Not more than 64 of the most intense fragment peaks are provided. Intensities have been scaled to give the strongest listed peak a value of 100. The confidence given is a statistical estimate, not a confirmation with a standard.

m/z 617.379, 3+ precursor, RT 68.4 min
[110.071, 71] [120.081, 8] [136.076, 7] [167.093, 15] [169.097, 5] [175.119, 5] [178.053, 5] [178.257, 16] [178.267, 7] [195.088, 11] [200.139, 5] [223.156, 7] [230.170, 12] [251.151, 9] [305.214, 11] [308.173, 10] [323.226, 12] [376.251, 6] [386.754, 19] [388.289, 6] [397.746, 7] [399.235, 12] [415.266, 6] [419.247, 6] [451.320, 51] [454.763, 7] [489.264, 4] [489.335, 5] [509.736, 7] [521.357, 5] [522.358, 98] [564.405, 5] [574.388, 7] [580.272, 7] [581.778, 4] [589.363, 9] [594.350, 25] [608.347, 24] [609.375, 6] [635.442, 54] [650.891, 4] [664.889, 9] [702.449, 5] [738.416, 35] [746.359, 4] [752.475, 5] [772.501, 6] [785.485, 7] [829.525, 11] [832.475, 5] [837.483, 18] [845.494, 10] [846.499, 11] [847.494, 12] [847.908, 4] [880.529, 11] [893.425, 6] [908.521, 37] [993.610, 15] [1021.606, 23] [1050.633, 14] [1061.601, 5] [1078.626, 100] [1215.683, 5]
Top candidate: RIEPLEVALGHLAK[TMTpro] (99%)
Mods: a TMTpro tag on K14; Formula: C78[13C]7H145N21[15N]2O22; Calculated mass: 1849.1110 Da; Explained intensity: 74%; Source protein: Titin (Ttn, A2ASS6); Location: 4349-4362; Order taken from the database: R1-E3, P4-L5
What each peak is:
110.071 → imm(H)
167.093 → internal GH-CO
195.088 → internal GH
223.156 → internal HL-CO
251.151 → internal HL
305.214 → cleaved tag
308.173 → internal LGH
386.754 → y(4)(2+)
399.235 → b(3)
415.266 → y(5)(2+)
419.247 → b(7)(2+)
451.320 → y(1)
454.763 → b(8)(2+)
522.358 → y(2)
608.347 → b(11)(2+)
609.375 → b(5)
635.442 → y(3)
664.889 → b(12)(2+)
738.416 → b(6)
772.501 → y(4)
829.525 → y(5)
837.483 → b(7)
880.529 → a(8)
908.521 → b(8)
993.610 → a(9)
1021.606 → b(9)
1050.633 → a(10)
1061.601 → b(10)-NH3
1078.626 → b(10)
1215.683 → b(11)

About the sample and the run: The sample originates from Mus musculus. The sample: material: heart. The proteins were cleaved with trypsin. Mass spectrometer Orbitrap Fusion Lumos, fragmentation HCD.